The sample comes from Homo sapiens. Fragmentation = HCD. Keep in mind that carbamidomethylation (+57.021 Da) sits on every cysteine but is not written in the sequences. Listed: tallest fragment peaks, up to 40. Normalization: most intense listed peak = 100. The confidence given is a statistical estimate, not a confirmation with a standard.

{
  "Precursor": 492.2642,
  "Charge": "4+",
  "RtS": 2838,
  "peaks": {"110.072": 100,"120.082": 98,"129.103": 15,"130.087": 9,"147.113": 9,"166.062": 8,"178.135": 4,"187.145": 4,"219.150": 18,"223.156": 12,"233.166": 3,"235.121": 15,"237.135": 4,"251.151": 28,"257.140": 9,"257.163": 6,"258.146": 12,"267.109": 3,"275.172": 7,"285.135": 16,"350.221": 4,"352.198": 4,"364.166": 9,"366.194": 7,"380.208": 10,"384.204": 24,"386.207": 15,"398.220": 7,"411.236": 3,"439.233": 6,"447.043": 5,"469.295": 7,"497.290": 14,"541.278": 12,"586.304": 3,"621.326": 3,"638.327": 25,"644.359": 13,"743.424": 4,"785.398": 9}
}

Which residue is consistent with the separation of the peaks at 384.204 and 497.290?
Gap: 113.086 | Match: leucine or isoleucine (L/I) | Residue mass: 113.084

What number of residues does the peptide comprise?
16 residues long.

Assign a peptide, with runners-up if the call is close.
  FVHLFVSTLHFPHEQK - 99%

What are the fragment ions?
110.07 [imm. H], 120.08 [imm. F], 129.10 [y1-H2O+], 130.09 [y1-NH3+], 147.11 [y1+], 219.15 [a2+], 223.16 [internal HL-CO], 235.12 [internal PH], 237.14 [internal VH], 251.15 [internal HL], 257.14 [internal HF-CO], 257.16 [y2-H2O+], 258.15 [y2-NH3+], 267.11 [internal HE], 275.17 [y2+], 285.14 [internal HF], 350.22 [internal VHL], 352.20 [internal TLH], 364.17 [internal PHE], 366.19 [b3-H2O+], 384.20 [b3+], 386.21 [y3-H2O+], 398.22 [internal HLF], 439.23 [internal STLH], 469.30 [a4+], 497.29 [b4+], 541.28 [y4+], 638.33 [y5+], 644.36 [b5+], 743.42 [b6+], 785.40 [y6+]